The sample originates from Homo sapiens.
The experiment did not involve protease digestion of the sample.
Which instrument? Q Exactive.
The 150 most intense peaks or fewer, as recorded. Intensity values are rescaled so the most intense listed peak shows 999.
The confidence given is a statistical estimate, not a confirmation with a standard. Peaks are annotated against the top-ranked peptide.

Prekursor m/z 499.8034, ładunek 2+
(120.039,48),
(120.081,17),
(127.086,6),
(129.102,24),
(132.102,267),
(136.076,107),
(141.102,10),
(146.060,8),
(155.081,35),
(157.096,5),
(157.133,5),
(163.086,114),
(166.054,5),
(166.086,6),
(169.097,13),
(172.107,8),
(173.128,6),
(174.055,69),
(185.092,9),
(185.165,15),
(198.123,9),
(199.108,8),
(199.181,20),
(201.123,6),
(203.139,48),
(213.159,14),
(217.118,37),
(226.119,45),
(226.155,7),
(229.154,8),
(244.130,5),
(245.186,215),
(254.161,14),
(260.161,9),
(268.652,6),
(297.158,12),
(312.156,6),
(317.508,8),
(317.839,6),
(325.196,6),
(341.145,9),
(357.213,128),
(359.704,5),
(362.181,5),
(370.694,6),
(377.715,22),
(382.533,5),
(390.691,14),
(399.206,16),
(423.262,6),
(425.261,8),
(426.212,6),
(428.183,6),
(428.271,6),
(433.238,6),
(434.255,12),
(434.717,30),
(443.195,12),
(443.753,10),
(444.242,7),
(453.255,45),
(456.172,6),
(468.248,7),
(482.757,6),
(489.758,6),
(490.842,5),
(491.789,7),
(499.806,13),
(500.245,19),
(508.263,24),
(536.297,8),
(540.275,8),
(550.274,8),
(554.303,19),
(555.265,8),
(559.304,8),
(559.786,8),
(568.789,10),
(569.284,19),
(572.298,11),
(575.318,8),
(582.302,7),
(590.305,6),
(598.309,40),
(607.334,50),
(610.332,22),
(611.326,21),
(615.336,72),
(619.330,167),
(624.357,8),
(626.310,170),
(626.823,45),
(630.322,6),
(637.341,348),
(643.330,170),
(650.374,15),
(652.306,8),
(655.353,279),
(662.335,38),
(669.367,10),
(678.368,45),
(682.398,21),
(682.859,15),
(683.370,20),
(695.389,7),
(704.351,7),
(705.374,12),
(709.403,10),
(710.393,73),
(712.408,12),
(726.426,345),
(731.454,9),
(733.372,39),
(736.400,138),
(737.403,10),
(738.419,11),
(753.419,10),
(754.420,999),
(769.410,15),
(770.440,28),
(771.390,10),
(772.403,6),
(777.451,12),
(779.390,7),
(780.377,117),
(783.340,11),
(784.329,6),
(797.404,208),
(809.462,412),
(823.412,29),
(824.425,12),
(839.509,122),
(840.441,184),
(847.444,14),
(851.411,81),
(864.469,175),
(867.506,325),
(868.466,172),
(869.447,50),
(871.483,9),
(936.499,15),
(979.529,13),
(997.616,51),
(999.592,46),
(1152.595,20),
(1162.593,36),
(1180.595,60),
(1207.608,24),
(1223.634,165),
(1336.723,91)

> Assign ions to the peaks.
132.10 → y1
245.19 → y2
254.16 → b2
325.20 → b3
453.26 → b4
554.30 → b5
655.35 → b6
754.42 → b7
377.72 → b7++
867.51 → b8
434.26 → b8++
536.30 → b5-H2O
268.65 → b5-H2O++
637.34 → b6-H2O
425.26 → a4
726.43 → a7
839.51 → a8
499.81 → precursor++
297.16 → internal PAQ

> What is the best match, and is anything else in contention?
{"RPAQTTVLI": "firm"}

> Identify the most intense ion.
For m/z 754.420, the assignment is b7: the first 7 residues (RPAQTTV), charge 1+.

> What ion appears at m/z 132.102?
The annotation at m/z 132.102 is y1, which stands for the last residue (I), charge 1+.

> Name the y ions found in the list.
y1 and y2.